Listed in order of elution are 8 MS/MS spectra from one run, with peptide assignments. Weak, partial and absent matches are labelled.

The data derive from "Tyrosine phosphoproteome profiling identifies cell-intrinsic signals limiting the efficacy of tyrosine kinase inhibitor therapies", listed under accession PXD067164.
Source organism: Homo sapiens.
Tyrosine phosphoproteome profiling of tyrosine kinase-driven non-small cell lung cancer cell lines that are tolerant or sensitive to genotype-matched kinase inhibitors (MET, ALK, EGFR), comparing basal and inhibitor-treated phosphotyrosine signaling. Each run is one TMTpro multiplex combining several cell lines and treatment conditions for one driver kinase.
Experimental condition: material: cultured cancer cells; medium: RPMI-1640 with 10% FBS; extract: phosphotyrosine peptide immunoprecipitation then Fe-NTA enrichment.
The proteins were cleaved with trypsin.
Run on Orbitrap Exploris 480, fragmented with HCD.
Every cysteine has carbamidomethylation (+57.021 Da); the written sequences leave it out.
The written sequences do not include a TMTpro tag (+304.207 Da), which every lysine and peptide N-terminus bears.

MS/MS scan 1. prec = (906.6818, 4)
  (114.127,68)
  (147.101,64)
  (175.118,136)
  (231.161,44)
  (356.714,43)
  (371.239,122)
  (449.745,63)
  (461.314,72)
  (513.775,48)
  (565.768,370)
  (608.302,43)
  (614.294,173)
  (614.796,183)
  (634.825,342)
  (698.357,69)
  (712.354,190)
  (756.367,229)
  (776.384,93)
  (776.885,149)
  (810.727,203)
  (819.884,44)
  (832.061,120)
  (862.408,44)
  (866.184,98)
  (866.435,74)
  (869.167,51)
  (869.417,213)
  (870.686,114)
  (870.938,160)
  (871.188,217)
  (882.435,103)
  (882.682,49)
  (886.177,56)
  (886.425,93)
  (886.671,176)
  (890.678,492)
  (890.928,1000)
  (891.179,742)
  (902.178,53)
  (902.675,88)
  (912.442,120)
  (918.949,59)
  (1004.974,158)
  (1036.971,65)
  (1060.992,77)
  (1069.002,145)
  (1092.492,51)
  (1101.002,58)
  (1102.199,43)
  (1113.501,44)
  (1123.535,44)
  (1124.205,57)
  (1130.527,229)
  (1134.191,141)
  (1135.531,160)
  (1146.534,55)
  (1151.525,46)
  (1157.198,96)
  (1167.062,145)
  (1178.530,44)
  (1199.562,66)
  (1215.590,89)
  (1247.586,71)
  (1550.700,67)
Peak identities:
| m/z | ion |
|---|---|
| 175.118 | y1 |
| 231.161 | b1^2 |
| 356.714 | y6^2 |
| 371.239 | y3 |
| 449.745 | y8^2 |
| 461.314 | b1 |
| 513.775 | y10^2 |
| 565.768 | b6^2 |
| 608.302 | int. PPVQGE |
| 614.294 | b7^2 |
| 614.796 | b7^2 M+1 |
| 634.825 | y12^2 |
| 712.354 | b9^2 |
| 756.367 | y15^2 |
| 776.384 | b10^2 |
| 776.885 | b10^2 M+1 |
| 832.061 | y24^3 |
| 869.417 | b12^2 |
| 890.678 | prec-CH4SO^4 |
| 890.928 | prec-CH4SO^4 M+1 |
| 891.179 | prec-CH4SO^4 M+2 |
| 902.178 | prec-H2O^4 |
| 918.949 | b13^2 |
| 1004.974 | y20-CH4SO^2 |
| 1036.971 | y20^2 |
| 1069.002 | y21-CH4SO^2 |
| 1092.492 | y21-NH3^2 |
| 1101.002 | y21^2 |
| 1113.501 | b6-NH3 |
| 1130.527 | b6 |
| 1178.530 | b18^2 |
| 1215.590 | y24-CH4SO^2 |
| 1247.586 | y24^2 |
First choice: RPQY[+79.9663]SNPPVQGEVM[+15.9949]EGADNQGAGEQGRPVR (high, 90%)
Modifications: phosphorylation on Y4 and oxidation on M14

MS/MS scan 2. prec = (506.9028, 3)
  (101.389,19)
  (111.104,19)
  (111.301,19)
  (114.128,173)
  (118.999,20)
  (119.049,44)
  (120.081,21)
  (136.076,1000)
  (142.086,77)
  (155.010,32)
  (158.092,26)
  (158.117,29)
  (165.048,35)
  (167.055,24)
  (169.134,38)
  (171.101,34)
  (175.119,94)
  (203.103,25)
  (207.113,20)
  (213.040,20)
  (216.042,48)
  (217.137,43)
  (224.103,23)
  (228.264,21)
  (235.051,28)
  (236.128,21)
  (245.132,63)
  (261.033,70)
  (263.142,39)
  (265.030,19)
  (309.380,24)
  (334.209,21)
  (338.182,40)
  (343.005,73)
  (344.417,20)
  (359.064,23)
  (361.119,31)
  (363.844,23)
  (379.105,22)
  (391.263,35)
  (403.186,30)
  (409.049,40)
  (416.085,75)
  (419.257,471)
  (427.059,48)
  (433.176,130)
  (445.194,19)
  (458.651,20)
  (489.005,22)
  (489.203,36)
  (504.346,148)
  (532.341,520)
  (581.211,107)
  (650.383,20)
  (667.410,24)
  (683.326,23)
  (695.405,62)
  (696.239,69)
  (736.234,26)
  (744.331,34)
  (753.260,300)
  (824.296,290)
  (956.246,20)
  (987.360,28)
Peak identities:
| m/z | ion |
|---|---|
| 136.076 | immonium Y |
| 158.092 | y1-NH3 |
| 175.119 | y1 |
| 216.042 | immonium Y(ph) |
| 338.182 | y2 |
| 359.064 | int. DY[+79.9663] |
| 391.263 | a1 |
| 416.085 | int. GDY[+79.9663] |
| 419.257 | b1 |
| 504.346 | a2 |
| 532.341 | b2 |
| 581.211 | y3 |
| 667.410 | a3 |
| 695.405 | b3 |
| 696.239 | y4 |
| 736.234 | y5-NH3 |
| 753.260 | y5 |
| 824.296 | y6 |
| 987.360 | y7 |
First choice: NLYAGDY[+79.9663]YR (high, 95%)
Modifications: phosphorylation on Y7

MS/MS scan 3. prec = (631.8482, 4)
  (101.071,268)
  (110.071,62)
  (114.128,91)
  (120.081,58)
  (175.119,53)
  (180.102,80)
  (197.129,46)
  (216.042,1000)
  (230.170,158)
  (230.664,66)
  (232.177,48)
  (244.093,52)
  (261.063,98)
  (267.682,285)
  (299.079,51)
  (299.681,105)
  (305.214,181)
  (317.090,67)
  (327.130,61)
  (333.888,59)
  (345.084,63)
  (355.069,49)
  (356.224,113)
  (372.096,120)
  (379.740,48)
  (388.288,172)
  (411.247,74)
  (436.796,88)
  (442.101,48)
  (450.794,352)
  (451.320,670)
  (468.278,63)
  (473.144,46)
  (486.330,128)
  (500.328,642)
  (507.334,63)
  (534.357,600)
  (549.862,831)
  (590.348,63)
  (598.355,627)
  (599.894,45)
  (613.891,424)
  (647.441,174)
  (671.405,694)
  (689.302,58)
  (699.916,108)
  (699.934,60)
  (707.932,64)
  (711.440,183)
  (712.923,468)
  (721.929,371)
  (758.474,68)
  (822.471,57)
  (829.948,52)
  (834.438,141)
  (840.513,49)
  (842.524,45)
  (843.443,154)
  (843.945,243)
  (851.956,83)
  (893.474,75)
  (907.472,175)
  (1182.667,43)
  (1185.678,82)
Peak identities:
| m/z | ion |
|---|---|
| 101.071 | immonium Q |
| 216.042 | immonium Y(ph) |
| 244.093 | int. QD |
| 267.682 | y2-CH4SO^2 |
| 299.681 | y2^2 |
| 305.214 | tag ion |
| 317.090 | int. TY[+79.9663]-CO |
| 345.084 | int. TY[+79.9663] |
| 356.224 | y3^2 |
| 372.096 | int. Y[+79.9663]Q |
| 450.794 | b2^2 |
| 451.320 | y1 |
| 468.278 | b1 |
| 473.144 | int. TY[+79.9663]Q |
| 500.328 | b3^2 |
| 534.357 | y2-CH4SO |
| 549.862 | b4^2 |
| 598.355 | y2 |
| 613.891 | b5^2 |
| 647.441 | y3-CH4SO |
| 671.405 | b6^2 |
| 711.440 | y3 |
| 712.923 | b7-H2O^2 |
| 721.929 | b7^2 |
| 822.471 | y4-NH3 |
| 834.438 | b8-H2O^2 |
| 843.443 | b8^2 |
| 843.945 | b8^2 M+1 |
| 907.472 | b9^2 |
First choice: YKVVQDTY[+79.9663]QIM[+15.9949]K (very high, 98%)
Modifications: phosphorylation on Y8 and oxidation on M11

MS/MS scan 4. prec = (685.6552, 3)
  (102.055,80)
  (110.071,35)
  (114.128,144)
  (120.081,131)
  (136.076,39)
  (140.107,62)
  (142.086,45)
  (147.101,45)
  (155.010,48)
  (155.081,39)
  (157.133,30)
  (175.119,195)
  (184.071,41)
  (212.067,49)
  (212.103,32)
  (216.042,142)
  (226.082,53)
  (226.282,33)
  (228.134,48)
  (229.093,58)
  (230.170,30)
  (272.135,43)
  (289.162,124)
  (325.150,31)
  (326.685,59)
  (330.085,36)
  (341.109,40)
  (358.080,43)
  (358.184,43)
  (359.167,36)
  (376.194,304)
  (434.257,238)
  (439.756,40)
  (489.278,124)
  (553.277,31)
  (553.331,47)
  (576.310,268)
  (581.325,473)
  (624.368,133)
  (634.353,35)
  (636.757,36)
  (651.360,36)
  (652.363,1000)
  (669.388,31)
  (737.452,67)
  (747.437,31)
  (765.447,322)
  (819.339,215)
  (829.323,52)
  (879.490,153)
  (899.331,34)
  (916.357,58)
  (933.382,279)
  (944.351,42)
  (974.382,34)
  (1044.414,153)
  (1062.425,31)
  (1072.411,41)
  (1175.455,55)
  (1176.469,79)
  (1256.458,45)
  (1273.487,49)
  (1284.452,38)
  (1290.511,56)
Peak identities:
| m/z | ion |
|---|---|
| 102.055 | immonium E |
| 120.081 | immonium F |
| 136.076 | immonium Y |
| 175.119 | y1 |
| 216.042 | immonium Y(ph) |
| 228.134 | int. LN |
| 229.093 | int. NN |
| 272.135 | y2-NH3 |
| 289.162 | y2 |
| 330.085 | int. NY[+79.9663]-CO |
| 358.080 | int. NY[+79.9663] |
| 358.184 | y3-H2O |
| 359.167 | y3-NH3 |
| 376.194 | y3 |
| 434.257 | b1 |
| 489.278 | y4 |
| 553.331 | a2 |
| 576.310 | y5 |
| 581.325 | b2 |
| 624.368 | a3 |
| 634.353 | b3-H2O |
| 636.757 | y10-H2O^2 |
| 652.363 | b3 |
| 737.452 | a4 |
| 747.437 | b4-H2O |
| 765.447 | b4 |
| 819.339 | y6 |
| 879.490 | b5 |
| 916.357 | y7-NH3 |
| 933.382 | y7 |
| 1044.414 | y8-H2O |
| 1062.425 | y8 |
| 1176.469 | y9 |
| 1273.487 | y10-NH3 |
| 1290.511 | y10 |
First choice: EFALNNENY[+79.9663]SLSNR (very high, 99%)
Modifications: phosphorylation on Y9

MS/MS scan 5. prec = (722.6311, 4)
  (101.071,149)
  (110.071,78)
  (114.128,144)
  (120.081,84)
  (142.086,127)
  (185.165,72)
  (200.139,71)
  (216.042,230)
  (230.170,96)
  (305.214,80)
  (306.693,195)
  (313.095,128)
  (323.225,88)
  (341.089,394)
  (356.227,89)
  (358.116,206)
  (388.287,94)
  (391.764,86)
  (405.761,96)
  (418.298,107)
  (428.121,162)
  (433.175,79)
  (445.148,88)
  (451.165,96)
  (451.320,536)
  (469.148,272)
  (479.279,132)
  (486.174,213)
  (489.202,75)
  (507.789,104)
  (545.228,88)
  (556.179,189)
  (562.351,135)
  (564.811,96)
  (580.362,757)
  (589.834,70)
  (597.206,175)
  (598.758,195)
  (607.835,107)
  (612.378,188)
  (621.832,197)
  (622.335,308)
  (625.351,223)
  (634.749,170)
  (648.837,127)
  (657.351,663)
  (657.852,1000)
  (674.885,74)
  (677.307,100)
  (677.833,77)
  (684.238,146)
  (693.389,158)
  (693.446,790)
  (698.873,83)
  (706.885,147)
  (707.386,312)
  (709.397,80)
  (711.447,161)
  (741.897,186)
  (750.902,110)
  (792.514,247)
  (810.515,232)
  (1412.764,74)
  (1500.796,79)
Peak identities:
| m/z | ion |
|---|---|
| 101.071 | immonium Q |
| 110.071 | immonium H |
| 216.042 | immonium Y(ph) |
| 305.214 | tag ion |
| 306.693 | b3^2 |
| 313.095 | int. PY[+79.9663]-CO |
| 341.089 | int. PY[+79.9663] |
| 356.227 | b4^2 |
| 405.761 | b5^2 |
| 418.298 | b1 |
| 428.121 | int. SPY[+79.9663] |
| 451.320 | y1 |
| 469.148 | int. PY[+79.9663]Q |
| 479.279 | b6^2 |
| 507.789 | b7^2 |
| 556.179 | int. SPY[+79.9663]Q |
| 562.351 | y2-H2O |
| 564.811 | b8^2 |
| 580.362 | y2 |
| 597.206 | int. PY[+79.9663]QQ |
| 612.378 | b3 |
| 621.832 | b9^2 |
| 648.837 | b10-NH3^2 |
| 657.351 | b10^2 |
| 657.852 | b10^2 M+1 |
| 693.446 | y3 |
| 706.885 | b11^2 |
| 711.447 | b4 |
| 792.514 | y4 |
| 810.515 | b5 |
| 1412.764 | b11 |
First choice: LGHVVM[+15.9949]GNNAVSPY[+79.9663]QQVIEK (moderate, 80%); alternatively LGHVVM[+15.9949]GNNAVS[+79.9663]PYQQVIEK (very low, 20%)
The doubt is over which residue is modified.

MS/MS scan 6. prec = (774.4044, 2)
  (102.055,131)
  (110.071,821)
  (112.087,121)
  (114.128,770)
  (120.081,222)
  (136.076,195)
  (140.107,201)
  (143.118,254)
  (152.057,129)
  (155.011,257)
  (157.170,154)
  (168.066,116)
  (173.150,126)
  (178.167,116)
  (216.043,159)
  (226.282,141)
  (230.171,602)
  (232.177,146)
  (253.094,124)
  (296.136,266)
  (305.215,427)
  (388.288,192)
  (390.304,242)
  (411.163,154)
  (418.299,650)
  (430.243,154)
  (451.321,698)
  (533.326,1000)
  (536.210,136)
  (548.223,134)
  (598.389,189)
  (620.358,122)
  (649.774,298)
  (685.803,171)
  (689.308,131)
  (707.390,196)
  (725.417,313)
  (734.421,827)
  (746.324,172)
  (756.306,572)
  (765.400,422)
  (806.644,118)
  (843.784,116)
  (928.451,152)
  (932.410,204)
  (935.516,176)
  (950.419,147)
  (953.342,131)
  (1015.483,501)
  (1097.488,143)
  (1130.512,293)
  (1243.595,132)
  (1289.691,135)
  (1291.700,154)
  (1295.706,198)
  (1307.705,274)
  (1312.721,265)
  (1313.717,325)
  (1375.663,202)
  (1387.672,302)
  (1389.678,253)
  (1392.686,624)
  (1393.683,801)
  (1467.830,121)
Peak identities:
| m/z | ion |
|---|---|
| 120.081 | immonium F |
| 136.076 | immonium Y |
| 216.043 | immonium Y(ph) |
| 305.215 | tag ion |
| 390.304 | a1 |
| 418.299 | b1 |
| 451.321 | y1 |
| 533.326 | b2 |
| 598.389 | y2 |
| 620.358 | b3 |
| 707.390 | b4 |
| 725.417 | prec-H3PO4^2 |
| 765.400 | prec-H2O^2 |
| 928.451 | y4 |
| 932.410 | b5-H2O |
| 950.419 | b5 |
| 1015.483 | y5 |
| 1097.488 | b6 |
| 1130.512 | y6 |
First choice: LDSSY[+79.9663]FK (very high, 99%)
Modifications: phosphorylation on Y5

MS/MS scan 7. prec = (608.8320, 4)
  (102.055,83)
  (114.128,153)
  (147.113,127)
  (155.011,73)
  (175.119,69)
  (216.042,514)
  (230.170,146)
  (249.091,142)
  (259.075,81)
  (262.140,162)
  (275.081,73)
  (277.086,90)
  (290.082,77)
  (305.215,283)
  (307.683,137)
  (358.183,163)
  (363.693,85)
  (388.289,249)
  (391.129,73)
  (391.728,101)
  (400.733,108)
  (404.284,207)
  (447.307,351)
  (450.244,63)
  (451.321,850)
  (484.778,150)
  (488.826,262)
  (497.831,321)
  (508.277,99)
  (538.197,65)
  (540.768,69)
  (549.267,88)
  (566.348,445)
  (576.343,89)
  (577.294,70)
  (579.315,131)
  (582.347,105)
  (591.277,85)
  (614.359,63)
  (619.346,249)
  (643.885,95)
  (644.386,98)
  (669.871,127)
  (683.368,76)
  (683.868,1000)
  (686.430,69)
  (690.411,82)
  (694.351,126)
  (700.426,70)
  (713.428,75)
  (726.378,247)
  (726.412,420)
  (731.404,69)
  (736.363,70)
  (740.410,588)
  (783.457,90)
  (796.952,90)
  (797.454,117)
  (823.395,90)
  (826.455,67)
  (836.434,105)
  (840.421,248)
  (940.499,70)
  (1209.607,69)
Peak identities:
| m/z | ion |
|---|---|
| 102.055 | immonium E |
| 216.042 | immonium Y(ph) |
| 275.081 | int. NC |
| 305.215 | tag ion |
| 363.693 | y3^2 |
| 404.284 | b1 |
| 447.307 | b3^2 |
| 451.321 | y1 |
| 488.826 | b4-H2O^2 |
| 497.831 | b4^2 |
| 566.348 | y2 |
| 619.346 | b5^2 |
| 683.868 | b6^2 |
| 726.378 | y3 |
| 731.404 | b7-H2O^2 |
| 740.410 | b7^2 |
| 796.952 | b8^2 |
| 797.454 | b8^2 M+1 |
| 823.395 | y4-NH3 |
| 840.421 | y4 |
First choice: VGKTY[+79.9663]ELLNCDK (very high, 99%)
Modifications: phosphorylation on Y5

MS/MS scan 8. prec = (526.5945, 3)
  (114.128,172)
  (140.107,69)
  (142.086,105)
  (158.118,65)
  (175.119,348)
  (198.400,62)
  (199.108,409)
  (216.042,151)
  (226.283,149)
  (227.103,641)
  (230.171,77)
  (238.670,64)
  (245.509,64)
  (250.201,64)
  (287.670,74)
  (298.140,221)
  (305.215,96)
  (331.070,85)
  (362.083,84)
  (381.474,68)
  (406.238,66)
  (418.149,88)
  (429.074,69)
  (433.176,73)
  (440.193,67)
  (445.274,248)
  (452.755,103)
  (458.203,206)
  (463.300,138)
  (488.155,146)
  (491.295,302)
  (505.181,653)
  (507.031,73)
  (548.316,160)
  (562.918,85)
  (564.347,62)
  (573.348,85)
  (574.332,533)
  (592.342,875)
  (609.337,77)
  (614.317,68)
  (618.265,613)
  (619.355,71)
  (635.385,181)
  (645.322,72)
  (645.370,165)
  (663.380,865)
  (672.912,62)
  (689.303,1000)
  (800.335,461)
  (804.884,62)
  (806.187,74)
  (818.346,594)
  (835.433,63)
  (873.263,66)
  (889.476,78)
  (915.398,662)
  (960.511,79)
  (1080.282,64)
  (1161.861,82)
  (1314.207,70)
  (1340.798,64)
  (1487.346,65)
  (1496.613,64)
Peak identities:
| m/z | ion |
|---|---|
| 175.119 | y1 |
| 199.108 | int. PE-CO |
| 216.042 | immonium Y(ph) |
| 227.103 | int. PE |
| 298.140 | int. APE |
| 305.215 | tag ion |
| 331.070 | int. SY[+79.9663] |
| 418.149 | y2 |
| 458.203 | y7^2 |
| 463.300 | a1 |
| 488.155 | y3-NH3 |
| 491.295 | b1 |
| 505.181 | y3 |
| 564.347 | a2 |
| 574.332 | b2-H2O |
| 592.342 | b2 |
| 618.265 | y4 |
| 635.385 | a3 |
| 645.370 | b3-H2O |
| 663.380 | b3 |
| 689.303 | y5 |
| 800.335 | y6-H2O |
| 818.346 | y6 |
| 889.476 | b5 |
| 915.398 | y7 |
| 960.511 | b6 |
First choice: WTAPEAISY[+79.9663]R (very high, 99%)
Modifications: phosphorylation on Y9